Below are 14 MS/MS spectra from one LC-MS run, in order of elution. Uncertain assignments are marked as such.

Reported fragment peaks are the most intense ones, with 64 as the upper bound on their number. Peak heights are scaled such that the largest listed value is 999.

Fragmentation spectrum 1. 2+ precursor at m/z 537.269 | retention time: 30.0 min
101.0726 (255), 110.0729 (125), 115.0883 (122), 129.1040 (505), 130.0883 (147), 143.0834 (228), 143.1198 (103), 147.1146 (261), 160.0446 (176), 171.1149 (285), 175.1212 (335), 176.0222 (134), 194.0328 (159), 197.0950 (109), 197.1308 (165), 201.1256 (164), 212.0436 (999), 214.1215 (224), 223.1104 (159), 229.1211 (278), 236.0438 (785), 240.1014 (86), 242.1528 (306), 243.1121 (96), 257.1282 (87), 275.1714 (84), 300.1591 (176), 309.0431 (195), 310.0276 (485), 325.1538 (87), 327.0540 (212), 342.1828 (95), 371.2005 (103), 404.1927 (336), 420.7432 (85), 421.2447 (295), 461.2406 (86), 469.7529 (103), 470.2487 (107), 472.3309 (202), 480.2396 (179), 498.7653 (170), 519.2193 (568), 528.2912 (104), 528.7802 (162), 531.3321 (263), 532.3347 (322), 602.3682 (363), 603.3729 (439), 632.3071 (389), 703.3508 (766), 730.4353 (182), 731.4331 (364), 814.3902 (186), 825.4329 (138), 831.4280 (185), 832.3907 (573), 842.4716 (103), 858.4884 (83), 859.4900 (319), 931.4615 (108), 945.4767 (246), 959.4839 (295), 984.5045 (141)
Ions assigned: [(175.1212, "y1 +R"), (404.1927, "y3 +ND"), (519.2193, "y4 +N[Deamidated]"), (632.3071, "y5 +I"), (703.3508, "y6 +A"), (832.3907, "y7 +E"), (931.4615, "y8 +V"), (143.0834, "b2 +AA"), (242.1528, "b3 +V"), (371.2005, "b4 +E"), (115.0883, "a2"), (300.1591, "AVE internal")]
Putative peptide: AAVEAIN[Deamidated]NDR - secure
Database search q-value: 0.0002 | Observed mass: 1072.523 Da

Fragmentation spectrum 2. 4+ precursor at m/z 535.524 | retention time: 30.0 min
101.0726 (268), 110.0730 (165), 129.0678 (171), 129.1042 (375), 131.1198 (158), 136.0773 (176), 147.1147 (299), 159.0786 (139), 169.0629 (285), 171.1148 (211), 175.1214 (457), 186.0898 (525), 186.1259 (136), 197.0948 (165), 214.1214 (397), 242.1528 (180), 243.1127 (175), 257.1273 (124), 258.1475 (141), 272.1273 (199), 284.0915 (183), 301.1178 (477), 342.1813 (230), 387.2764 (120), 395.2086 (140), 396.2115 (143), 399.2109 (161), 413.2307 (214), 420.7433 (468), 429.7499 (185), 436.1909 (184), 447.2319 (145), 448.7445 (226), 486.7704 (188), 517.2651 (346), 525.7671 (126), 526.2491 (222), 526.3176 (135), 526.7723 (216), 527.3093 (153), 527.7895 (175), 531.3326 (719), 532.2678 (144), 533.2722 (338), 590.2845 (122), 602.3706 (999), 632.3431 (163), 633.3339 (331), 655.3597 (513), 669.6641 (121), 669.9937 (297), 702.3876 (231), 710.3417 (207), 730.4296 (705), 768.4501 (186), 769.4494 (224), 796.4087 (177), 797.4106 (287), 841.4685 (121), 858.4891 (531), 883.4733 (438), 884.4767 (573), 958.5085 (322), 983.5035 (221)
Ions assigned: none made
Putative peptide: unidentified
Observed mass: 2138.067 Da

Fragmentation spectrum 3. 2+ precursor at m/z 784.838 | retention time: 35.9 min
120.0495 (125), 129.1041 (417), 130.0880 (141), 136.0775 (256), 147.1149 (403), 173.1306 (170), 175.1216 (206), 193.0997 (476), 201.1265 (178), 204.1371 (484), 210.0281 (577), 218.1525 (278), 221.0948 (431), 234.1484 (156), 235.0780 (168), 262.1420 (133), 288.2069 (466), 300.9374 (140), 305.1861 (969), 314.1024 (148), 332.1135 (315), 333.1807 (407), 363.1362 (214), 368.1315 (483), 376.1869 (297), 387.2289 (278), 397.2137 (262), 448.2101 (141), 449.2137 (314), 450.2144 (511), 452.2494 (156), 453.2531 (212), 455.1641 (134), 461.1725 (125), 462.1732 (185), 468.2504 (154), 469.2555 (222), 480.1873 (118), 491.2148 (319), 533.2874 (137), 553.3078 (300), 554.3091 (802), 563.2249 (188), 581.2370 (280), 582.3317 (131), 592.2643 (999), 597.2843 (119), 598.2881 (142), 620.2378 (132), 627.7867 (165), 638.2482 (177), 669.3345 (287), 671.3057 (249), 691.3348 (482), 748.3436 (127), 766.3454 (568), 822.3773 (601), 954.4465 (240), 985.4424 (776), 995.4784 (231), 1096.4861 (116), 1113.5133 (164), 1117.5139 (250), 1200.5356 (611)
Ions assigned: [(147.1149, "y1 +K"), (262.1420, "y2 +D"), (376.1869, "y3 +N"), (491.2148, "y4 +D"), (592.2643, "y5 +T"), (691.3348, "y6 +V"), (822.3773, "y7 +M"), (985.4424, "y8 +Y"), (1200.5356, "y10 +SQ"), (221.0948, "b2 +GY"), (368.1315, "b3 +M[Oxidation]"), (455.1641, "b4 +S"), (129.1041, "y1-H2O"), (130.0880, "y1-NH3"), (193.0997, "a2"), (363.1362, "M[Oxidation]SQ internal"), (136.0775, "immonium Y")]
Putative peptide: GYM[Oxidation]SQYMVTDNDK at M+1 - secure
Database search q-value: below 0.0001 | Observed mass: 1567.661 Da (M+1 peak)

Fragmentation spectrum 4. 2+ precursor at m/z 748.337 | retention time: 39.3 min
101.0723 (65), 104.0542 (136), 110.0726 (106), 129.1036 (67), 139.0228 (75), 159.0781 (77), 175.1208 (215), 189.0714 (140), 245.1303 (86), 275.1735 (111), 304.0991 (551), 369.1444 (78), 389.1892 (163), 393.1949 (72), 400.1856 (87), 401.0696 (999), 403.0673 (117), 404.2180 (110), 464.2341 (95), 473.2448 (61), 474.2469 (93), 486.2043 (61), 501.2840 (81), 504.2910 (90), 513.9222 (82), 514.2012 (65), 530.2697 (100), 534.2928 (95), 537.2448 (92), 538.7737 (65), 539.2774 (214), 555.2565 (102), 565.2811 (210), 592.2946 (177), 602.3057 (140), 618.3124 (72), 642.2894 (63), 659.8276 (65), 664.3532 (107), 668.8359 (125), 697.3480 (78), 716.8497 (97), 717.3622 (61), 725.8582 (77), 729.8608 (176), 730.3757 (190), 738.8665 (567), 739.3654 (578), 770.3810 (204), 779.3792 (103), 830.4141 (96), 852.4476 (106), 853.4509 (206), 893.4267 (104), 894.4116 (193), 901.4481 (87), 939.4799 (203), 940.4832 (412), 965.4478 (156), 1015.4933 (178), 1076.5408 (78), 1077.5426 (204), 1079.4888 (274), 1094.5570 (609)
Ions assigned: [(175.1208, "y1 +R"), (393.1949, "y3 +AM[Oxidation]"), (464.2341, "y4 +A"), (565.2811, "y5 +T"), (664.3532, "y6 +V"), (779.3792, "y7 +D"), (894.4116, "y8 +N[Deamidated]"), (965.4478, "y9 +A"), (1079.4888, "y10 +N"), (189.0714, "b2 +MG"), (304.0991, "b3 +D"), (501.2840, "y5-CH4SO"), (830.4141, "y8-CH4SO"), (901.4481, "y9-CH4SO"), (1015.4933, "y10-CH4SO"), (514.2012, "b5-NH3"), (400.1856, "GDLN internal"), (104.0542, "immonium M")]
Putative peptide: MGDLNAN[Deamidated]DVTAAM[Oxidation]R - secure
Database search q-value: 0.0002 | Species: Leuconostoc gelidum | Observed mass: 1494.659 Da

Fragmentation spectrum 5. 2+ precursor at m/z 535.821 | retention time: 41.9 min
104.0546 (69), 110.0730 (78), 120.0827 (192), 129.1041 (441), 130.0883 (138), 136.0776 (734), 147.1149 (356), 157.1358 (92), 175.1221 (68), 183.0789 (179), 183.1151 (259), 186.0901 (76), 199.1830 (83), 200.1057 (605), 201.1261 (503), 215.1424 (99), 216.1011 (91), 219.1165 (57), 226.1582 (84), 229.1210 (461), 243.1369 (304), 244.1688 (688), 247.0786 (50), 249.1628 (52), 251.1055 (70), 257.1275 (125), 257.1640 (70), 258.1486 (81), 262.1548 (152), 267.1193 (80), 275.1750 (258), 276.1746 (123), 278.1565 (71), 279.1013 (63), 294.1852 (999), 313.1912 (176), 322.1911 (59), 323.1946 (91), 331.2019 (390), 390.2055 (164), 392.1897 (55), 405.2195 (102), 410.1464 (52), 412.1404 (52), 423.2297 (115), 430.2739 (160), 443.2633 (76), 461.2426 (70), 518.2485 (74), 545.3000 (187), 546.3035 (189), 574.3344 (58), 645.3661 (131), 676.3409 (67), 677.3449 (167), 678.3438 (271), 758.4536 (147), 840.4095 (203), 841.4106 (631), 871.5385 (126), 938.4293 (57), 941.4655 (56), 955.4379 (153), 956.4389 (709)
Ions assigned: [(147.1149, "y1 +K"), (275.1750, "y2 +Q"), (390.2055, "y3 +N[Deamidated]"), (461.2426, "y4 +A"), (645.3661, "y6 +AL"), (758.4536, "y7 +I"), (871.5385, "y8 +I"), (200.1057, "b2 +AQ"), (313.1912, "b3 +I"), (129.1041, "y1-H2O"), (130.0883, "y1-NH3"), (257.1640, "y2-H2O"), (258.1486, "y2-NH3"), (183.0789, "b2-NH3")]
Putative peptide: AQIIALAN[Deamidated]QK - secure
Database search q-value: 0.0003 | Observed mass: 1069.627 Da

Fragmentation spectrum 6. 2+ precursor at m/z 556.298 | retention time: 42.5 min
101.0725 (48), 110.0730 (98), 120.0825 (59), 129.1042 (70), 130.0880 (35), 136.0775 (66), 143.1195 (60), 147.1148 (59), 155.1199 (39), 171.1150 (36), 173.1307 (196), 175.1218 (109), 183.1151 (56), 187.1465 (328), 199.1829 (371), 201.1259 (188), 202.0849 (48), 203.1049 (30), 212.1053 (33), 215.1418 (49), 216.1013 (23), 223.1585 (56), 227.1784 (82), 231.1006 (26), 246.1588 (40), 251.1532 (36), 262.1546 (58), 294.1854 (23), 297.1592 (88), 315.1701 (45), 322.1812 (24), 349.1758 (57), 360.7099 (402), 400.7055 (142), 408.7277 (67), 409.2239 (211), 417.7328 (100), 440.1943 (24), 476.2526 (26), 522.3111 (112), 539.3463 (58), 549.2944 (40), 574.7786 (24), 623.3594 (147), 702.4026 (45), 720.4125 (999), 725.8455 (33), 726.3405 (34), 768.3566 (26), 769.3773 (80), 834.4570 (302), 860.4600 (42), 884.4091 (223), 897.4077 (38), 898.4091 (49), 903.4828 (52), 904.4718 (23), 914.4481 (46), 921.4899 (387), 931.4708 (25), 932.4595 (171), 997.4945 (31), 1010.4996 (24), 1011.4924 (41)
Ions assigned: [(147.1148, "y1 +K"), (349.1758, "y3 +SD"), (549.2944, "y5 +SL"), (769.3773, "y7 +GY"), (884.4091, "y8 +D"), (997.4945, "y9 +I"), (227.1784, "b2 +LI"), (129.1042, "y1-H2O"), (130.0880, "y1-NH3"), (199.1829, "a2"), (136.0775, "immonium Y")]
Putative peptide: LIDGYSLSDK at M+1 - probable
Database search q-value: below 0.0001 | Species: Leuconostoc gelidum | Observed mass: 1110.581 Da (M+1 peak)

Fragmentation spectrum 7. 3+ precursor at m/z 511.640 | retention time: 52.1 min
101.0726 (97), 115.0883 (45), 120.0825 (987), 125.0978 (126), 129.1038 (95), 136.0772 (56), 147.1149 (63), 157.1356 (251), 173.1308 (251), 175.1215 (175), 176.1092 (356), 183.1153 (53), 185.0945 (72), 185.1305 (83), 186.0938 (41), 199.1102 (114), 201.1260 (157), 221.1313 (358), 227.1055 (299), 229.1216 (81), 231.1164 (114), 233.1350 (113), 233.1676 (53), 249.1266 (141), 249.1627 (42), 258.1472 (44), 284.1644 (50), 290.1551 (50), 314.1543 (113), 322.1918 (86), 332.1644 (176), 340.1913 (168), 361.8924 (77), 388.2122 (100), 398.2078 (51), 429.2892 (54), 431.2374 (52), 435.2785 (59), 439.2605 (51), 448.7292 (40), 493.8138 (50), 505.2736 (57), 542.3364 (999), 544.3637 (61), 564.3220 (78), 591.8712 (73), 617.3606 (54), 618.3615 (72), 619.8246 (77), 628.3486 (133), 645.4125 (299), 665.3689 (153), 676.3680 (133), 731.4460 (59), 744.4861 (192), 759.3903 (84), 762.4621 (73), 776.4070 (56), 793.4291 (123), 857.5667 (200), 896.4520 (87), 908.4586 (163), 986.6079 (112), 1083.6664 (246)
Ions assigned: [(175.1215, "y1 +R"), (544.3637, "y4 +QLK"), (645.4125, "y5 +T"), (744.4861, "y6 +V"), (857.5667, "y7 +L"), (429.2892, "y7^2+"), (986.6079, "y8 +E"), (493.8138, "y8^2+"), (1083.6664, "y9 +P"), (542.3364, "y9^2+"), (591.8712, "y10^2+ +V"), (249.1266, "b2 +FT"), (231.1164, "b2-H2O"), (332.1644, "b3-H2O"), (431.2374, "b4-H2O"), (221.1313, "a2"), (173.1308, "TV-CO internal"), (183.1153, "TV-H2O internal"), (199.1102, "PE-CO internal"), (201.1260, "TV internal"), (227.1055, "PE internal"), (340.1913, "PEL internal"), (439.2605, "VPEL internal"), (101.0726, "immonium Q"), (120.0825, "immonium F")]
Putative peptide: FTTVPELVTQLKR at M+1 - secure
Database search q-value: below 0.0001 | Species: Leuconostoc gelidum | Observed mass: 1531.898 Da (M+1 peak)

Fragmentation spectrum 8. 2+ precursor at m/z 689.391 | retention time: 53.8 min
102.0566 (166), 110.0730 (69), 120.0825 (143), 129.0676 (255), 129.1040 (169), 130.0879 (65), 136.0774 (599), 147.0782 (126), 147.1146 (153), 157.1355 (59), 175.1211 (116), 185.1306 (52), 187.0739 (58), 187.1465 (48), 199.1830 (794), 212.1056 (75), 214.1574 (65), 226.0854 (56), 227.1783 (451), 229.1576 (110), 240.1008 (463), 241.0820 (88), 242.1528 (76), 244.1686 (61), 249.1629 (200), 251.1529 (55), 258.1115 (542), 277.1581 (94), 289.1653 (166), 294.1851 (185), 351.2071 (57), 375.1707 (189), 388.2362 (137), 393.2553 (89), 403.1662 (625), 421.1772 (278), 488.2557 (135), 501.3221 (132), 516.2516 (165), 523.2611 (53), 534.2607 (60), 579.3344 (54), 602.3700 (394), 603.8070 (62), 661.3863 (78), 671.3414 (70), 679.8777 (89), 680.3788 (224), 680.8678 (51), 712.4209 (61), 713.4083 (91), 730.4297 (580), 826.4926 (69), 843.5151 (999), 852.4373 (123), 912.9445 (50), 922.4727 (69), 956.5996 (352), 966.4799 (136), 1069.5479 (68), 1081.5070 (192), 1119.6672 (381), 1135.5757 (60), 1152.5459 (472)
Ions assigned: [(175.1211, "y1 +R"), (289.1653, "y2 +N"), (388.2362, "y3 +V"), (501.3221, "y4 +L"), (602.3700, "y5 +T"), (730.4297, "y6 +Q"), (843.5151, "y7 +L"), (956.5996, "y8 +I"), (1119.6672, "y9 +Y"), (258.1115, "b2 +EQ"), (421.1772, "b3 +Y"), (534.2607, "b4 +I"), (712.4209, "y6-H2O"), (713.4083, "y6-NH3"), (826.4926, "y7-NH3"), (240.1008, "b2-H2O"), (241.0820, "b2-NH3"), (403.1662, "b3-H2O"), (516.2516, "b4-H2O"), (102.0566, "a1"), (679.8777, "precursor-H2O^2+"), (680.3788, "precursor-NH3^2+"), (199.1830, "IL-CO internal"), (214.1574, "LQ-CO internal"), (227.1783, "IL internal"), (242.1528, "LQ internal"), (249.1629, "YI-CO internal"), (277.1581, "YI internal"), (136.0774, "immonium Y")]
Putative peptide: EQYILQTLVNR at M+1 - secure
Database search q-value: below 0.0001 | Observed mass: 1376.767 Da (M+1 peak)

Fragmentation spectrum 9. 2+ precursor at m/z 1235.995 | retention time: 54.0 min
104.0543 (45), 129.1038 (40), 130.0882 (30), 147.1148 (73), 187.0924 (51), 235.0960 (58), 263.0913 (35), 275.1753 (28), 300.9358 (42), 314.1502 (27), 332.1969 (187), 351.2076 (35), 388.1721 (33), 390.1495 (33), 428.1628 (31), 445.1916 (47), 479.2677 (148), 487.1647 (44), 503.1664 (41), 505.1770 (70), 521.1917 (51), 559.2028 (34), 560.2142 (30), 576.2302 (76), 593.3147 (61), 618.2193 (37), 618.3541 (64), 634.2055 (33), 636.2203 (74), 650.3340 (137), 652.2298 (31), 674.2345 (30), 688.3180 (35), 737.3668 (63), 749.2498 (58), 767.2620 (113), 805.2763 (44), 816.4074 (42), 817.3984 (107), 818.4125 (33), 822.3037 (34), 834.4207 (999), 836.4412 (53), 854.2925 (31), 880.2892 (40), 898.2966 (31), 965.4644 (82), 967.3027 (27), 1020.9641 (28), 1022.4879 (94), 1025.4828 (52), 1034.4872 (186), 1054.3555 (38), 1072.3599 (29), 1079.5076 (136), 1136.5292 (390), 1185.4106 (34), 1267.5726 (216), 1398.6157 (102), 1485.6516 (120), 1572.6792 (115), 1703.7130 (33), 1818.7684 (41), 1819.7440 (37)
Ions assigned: [(147.1148, "y1 +K"), (275.1753, "y2 +Q"), (332.1969, "y3 +G"), (479.2677, "y4 +F"), (593.3147, "y5 +N"), (650.3340, "y6 +G"), (737.3668, "y7 +S"), (834.4207, "y8 +P"), (965.4644, "y9 +M"), (1022.4879, "y10 +G"), (1079.5076, "y11 +G"), (1136.5292, "y12 +G"), (1267.5726, "y13 +M"), (1398.6157, "y14 +M"), (1485.6516, "y15 +S"), (1572.6792, "y16 +S"), (1703.7130, "y17 +M"), (263.0913, "b2 +MM"), (521.1917, "b6"), (652.2298, "b7 +M"), (767.2620, "b8 +D"), (898.2966, "b9 +M"), (129.1038, "y1-H2O"), (130.0882, "y1-NH3"), (816.4074, "y8-H2O"), (817.3984, "y8-NH3"), (749.2498, "b8-H2O"), (880.2892, "b9-H2O"), (1054.3555, "b11-H2O"), (1185.4106, "b12-H2O"), (235.0960, "a2"), (104.0543, "immonium M")]
Putative peptide: MMGGSGMDMSSMMGGGMPSGNFGQK at M+1 - secure
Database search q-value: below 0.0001 | Species: Leuconostoc gelidum | Observed mass: 2469.975 Da (M+1 peak)

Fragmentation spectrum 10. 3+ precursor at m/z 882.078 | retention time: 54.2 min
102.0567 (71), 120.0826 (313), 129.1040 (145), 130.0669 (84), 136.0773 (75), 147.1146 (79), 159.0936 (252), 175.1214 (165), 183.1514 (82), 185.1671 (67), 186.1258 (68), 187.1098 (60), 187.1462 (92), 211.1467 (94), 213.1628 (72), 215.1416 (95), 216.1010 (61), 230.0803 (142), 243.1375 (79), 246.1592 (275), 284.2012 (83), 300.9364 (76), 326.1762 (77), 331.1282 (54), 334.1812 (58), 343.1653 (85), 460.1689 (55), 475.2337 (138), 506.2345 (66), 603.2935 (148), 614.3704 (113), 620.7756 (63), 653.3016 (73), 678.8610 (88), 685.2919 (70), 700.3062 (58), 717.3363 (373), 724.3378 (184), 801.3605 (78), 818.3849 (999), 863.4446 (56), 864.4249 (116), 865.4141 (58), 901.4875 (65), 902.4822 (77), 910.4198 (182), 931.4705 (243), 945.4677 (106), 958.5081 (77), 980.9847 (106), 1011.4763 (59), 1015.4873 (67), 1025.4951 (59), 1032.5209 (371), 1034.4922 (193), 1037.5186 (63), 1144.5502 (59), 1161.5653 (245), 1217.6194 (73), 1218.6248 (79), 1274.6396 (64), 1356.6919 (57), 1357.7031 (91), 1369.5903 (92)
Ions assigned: [(175.1214, "y1 +R"), (246.1592, "y2 +A"), (475.2337, "y4 +ND"), (603.2935, "y5 +Q"), (717.3363, "y6 +N"), (818.3849, "y7 +T"), (931.4705, "y8 +I"), (1032.5209, "y9 +T"), (1161.5653, "y10 +E"), (1274.6396, "y11 +L"), (506.2345, "b4"), (653.3016, "b5 +F"), (724.3378, "b6 +A"), (910.4198, "b7 +W"), (1011.4763, "b8 +T"), (620.7756, "b10^2+ +ND"), (1369.5903, "b11 +E"), (685.2919, "b11^2+"), (700.3062, "y6-NH3"), (801.3605, "y7-NH3"), (1015.4873, "y9-NH3"), (187.1462, "TI-CO internal"), (215.1416, "TI internal"), (216.1010, "TN internal"), (230.0803, "ND internal"), (243.1375, "EL internal"), (331.1282, "TND internal"), (102.0567, "immonium E"), (120.0826, "immonium F"), (159.0936, "immonium W")]
Putative peptide: FDDKFAWTNDELETITNQNDAR at M+1 - secure
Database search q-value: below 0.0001 | Species: Leuconostoc gelidum | Observed mass: 2643.212 Da (M+1 peak)

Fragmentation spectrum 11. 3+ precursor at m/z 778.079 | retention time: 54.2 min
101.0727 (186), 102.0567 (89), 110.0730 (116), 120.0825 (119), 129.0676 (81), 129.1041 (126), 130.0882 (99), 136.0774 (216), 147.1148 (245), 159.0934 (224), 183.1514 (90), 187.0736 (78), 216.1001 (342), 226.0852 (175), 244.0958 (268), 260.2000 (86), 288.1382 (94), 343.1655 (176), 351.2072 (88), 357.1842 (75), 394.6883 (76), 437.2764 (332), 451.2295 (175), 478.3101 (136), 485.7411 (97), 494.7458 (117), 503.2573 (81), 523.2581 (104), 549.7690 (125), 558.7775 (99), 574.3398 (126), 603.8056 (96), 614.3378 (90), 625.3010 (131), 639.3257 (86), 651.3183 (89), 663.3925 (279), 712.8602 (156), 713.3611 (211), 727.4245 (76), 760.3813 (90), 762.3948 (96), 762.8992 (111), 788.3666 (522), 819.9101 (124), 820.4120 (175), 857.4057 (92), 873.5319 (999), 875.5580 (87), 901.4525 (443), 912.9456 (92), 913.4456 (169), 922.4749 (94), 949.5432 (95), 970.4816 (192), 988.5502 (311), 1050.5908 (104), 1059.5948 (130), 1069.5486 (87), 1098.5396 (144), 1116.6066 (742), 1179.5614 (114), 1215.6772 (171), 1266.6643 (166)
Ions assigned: [(147.1148, "y1 +K"), (260.2000, "y2 +I"), (478.3101, "y4 +FA"), (663.3925, "y6 +GQ"), (873.5319, "y8 +PL"), (988.5502, "y9 +D"), (1059.5948, "y10 +A"), (1116.6066, "y11 +G"), (1215.6772, "y12 +V"), (625.3010, "b6"), (788.3666, "b7 +Y"), (394.6883, "b7^2+"), (901.4525, "b8 +I"), (451.2295, "b8^2+"), (494.7458, "b9^2+ +S"), (558.7775, "b10^2+ +Q"), (129.1041, "y1-H2O"), (130.0882, "y1-NH3"), (970.4816, "b9-H2O"), (485.7411, "b9-H2O^2+"), (1098.5396, "b10-H2O"), (549.7690, "b10-H2O^2+"), (129.0676, "GA internal"), (187.0736, "AD internal"), (216.1001, "SQ internal"), (244.0958, "GAD internal"), (343.1655, "VGAD internal"), (614.3378, "PLGQFA internal"), (101.0727, "immonium Q"), (102.0567, "immonium E"), (110.0730, "immonium H"), (120.0825, "immonium F"), (136.0774, "immonium Y")]
Putative peptide: LGHSTEYISQVGADPLGQFAIK at M+1 - secure
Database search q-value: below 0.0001 | Observed mass: 2331.215 Da (M+1 peak)

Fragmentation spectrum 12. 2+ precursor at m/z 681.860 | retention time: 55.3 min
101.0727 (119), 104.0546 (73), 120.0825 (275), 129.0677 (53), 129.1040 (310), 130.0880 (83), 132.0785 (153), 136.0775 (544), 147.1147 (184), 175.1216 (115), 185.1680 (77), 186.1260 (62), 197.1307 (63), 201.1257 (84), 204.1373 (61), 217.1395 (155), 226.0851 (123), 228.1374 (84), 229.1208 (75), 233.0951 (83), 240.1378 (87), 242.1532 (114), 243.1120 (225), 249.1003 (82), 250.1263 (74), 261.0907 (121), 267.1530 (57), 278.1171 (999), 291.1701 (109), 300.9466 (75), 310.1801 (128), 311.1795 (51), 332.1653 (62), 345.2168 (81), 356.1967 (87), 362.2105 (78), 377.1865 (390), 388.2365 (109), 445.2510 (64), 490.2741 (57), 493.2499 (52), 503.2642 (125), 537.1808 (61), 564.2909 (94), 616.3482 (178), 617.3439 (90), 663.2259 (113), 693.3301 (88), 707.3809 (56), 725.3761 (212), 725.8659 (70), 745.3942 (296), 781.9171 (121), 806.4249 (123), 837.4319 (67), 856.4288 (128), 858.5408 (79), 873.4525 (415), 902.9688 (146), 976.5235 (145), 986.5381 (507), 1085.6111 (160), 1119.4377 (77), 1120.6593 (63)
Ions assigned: [(175.1216, "y1 +R"), (388.2365, "y3 +NV"), (503.2642, "y4 +N[Deamidated]"), (616.3482, "y5 +L"), (745.3942, "y6 +E"), (873.4525, "y7 +Q"), (986.5381, "y8 +L"), (1085.6111, "y9 +V"), (278.1171, "b2 +YN"), (377.1865, "b3 +V"), (490.2741, "b4 +L"), (856.4288, "y7-NH3"), (261.0907, "b2-NH3"), (201.1257, "LN[Deamidated]-CO internal"), (229.1208, "LN[Deamidated] internal"), (242.1532, "LQ internal"), (101.0727, "immonium Q"), (136.0775, "immonium Y")]
Putative peptide: YNVLQELN[Deamidated]NVR - probable
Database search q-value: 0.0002 | Observed mass: 1361.705 Da

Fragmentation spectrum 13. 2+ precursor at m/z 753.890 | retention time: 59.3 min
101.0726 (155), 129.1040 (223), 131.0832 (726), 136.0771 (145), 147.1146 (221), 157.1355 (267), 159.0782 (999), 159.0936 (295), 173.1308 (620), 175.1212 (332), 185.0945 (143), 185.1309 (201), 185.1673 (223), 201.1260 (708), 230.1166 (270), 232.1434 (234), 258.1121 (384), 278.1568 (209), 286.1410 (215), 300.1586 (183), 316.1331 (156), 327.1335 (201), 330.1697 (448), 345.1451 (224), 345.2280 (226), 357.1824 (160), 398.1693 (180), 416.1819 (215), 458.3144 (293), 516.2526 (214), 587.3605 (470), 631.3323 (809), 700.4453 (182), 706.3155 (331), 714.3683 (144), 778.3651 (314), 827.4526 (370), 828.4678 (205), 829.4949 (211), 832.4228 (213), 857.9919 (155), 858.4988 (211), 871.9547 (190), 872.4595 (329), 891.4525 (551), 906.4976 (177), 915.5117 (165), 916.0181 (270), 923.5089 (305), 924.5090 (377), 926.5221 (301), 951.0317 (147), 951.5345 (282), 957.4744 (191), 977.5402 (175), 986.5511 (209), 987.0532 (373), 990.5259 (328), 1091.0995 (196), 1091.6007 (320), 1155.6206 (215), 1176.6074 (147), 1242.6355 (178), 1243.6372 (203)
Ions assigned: [(175.1212, "y1 +R"), (631.3323, "y5"), (778.3651, "y6 +M[Oxidation]"), (891.4525, "y7 +L"), (990.5259, "y8 +V"), (1176.6074, "y9 +W"), (201.1260, "b2 +SL"), (330.1697, "b3 +E"), (516.2526, "b4 +W"), (714.3683, "y6-CH4SO"), (827.4526, "y7-CH4SO"), (926.5221, "y8-CH4SO"), (173.1308, "a2"), (159.0936, "immonium W")]
Putative peptide: SLEWVLM[Oxidation]PMVER at M+1 - secure
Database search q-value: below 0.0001 | Observed mass: 1505.765 Da (M+1 peak)

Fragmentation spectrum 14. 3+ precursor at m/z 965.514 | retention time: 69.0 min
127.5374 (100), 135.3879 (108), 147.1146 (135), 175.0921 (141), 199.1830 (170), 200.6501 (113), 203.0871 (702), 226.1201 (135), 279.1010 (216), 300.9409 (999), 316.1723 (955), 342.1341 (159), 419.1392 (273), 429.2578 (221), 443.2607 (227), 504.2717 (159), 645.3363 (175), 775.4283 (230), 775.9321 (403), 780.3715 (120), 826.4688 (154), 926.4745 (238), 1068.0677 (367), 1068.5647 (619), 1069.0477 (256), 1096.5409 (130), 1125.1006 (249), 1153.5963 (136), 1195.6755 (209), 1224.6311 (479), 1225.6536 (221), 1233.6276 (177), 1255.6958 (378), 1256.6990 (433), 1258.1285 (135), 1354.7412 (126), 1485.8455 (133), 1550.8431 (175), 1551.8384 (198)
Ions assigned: [(147.1146, "y1 +K"), (504.2717, "y4 +ELD"), (926.4745, "y8"), (1153.5963, "y10 +VQ"), (1224.6311, "y11 +A"), (1068.0677, "y19^2+"), (203.0871, "b2 +MA"), (316.1723, "b3 +L"), (429.2578, "b4 +I"), (645.3363, "b6 +TD"), (175.0921, "a2"), (342.1341, "PED internal"), (1068.5647, "y19^2+ iso1")]
Putative peptide: MALITDLPEDEILTIAVQGDHIELDK at M+2 - probable
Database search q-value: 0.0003 | Species: Leuconostoc gelidum | Observed mass: 2893.520 Da (M+2 peak)

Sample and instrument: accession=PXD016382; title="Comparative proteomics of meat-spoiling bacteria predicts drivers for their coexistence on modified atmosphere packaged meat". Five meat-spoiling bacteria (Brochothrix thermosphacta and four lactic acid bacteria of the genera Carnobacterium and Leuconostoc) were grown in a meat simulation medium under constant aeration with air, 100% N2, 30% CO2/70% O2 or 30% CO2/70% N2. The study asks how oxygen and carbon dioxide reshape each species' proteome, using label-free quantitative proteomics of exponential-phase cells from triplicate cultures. Sample conditions: material: bacterial cells; medium: meat simulation medium; time: exponential growth phase. Proteolytic enzyme: trypsin. Which instrument and fragmentation? Q Exactive HF-X and HCD.